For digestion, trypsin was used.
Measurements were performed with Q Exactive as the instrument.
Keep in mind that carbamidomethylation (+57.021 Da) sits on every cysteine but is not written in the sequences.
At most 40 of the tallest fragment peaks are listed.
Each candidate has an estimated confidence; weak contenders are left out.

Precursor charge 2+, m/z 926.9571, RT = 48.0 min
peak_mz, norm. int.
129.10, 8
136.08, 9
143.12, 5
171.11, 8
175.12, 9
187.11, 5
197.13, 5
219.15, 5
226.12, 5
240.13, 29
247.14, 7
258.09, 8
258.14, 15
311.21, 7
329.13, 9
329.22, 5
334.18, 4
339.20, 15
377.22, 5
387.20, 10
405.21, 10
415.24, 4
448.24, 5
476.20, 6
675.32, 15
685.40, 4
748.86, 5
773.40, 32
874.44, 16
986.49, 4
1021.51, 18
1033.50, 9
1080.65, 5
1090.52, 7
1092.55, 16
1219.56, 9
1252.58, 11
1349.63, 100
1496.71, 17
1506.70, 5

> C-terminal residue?
The residue is arginine (R).

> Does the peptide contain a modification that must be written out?
No, none.

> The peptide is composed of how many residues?
The peptide has 16 residues.

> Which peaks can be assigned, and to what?
a2 = 143.12, b2 = 171.11, y1 = 175.12, internal SV = 187.11, internal PV = 197.13, internal VF-CO = 219.15, b3-H2O = 240.13, internal VF = 247.14, internal PC = 258.09, b3 = 258.14, internal PCA = 329.13, internal SVF = 334.18, b4-H2O = 339.20, internal ASVF = 405.21, y3 = 448.24, internal FPCA = 476.20, y11++ = 675.32, y12++ = 748.86, y6 = 773.40, y7 = 874.44, y8 = 1021.51, y9 = 1092.55, y10 = 1252.58, y11 = 1349.63, y12 = 1496.71

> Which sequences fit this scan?
VASVFPCAFTPVELCR
P(correct): 99%

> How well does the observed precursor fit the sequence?
Error -0.8 ppm vs. calculated m/z 926.9579.

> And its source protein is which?
Putative adenylate cyclase (TGGT1_270865, S7WDA0), residues 1523 to 1538.

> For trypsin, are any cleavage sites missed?
Zero.

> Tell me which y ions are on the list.
y1, y3, y6, y7, y8, y9, y10, y11 and y12.